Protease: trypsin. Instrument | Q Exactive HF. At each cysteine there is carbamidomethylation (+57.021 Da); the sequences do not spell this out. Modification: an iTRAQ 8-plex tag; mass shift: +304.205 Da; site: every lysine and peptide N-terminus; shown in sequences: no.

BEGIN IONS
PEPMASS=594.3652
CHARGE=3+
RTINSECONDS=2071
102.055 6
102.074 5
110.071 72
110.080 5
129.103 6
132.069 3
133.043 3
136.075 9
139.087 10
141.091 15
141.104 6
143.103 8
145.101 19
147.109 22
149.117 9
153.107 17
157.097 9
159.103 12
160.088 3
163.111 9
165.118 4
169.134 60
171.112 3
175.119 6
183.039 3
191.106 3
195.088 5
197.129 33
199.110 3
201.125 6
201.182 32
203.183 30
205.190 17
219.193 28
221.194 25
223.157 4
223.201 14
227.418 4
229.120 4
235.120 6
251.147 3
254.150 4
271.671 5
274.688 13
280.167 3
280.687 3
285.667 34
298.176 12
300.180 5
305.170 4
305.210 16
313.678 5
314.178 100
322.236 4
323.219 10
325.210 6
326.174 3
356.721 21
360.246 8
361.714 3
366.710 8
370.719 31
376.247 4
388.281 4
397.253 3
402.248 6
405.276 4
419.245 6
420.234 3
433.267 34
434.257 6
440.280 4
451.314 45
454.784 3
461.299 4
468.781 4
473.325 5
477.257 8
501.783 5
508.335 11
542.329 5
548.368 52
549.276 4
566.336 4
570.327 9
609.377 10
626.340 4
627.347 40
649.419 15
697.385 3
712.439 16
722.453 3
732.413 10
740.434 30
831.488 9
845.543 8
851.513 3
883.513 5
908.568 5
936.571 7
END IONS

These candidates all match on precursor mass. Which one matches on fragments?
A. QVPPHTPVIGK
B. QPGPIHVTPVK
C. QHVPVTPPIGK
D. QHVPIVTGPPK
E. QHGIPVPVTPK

E, QHGIPVPVTPK. Matched b and y fragment ions: 3 for A, 2 for B, 5 for C, 10 for D and 15 for E.

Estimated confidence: 0.99
Labelled peaks: y1+ (451.31) | y2+ (548.37) | y2++ (274.69) | y3+ (649.42) | y3++ (325.21) | y5+ (845.54) | b1+ (433.27) | b2+ (570.33) | b2++ (285.67) | b3+ (627.35) | b3++ (314.18) | b4+ (740.43) | b4++ (370.72) | b5++ (419.25) | b6++ (468.78) | b3-H2O++ (305.17) | b4-H2O++ (361.71) | a1+ (405.28) | a2+ (542.33) | a4+ (712.44) | int. PV-CO (169.13) | int. GI (171.11) | int. HG (195.09) | int. PV (197.13) | int. PVT (298.18) | immonium H (110.07) | whole tag (305.21)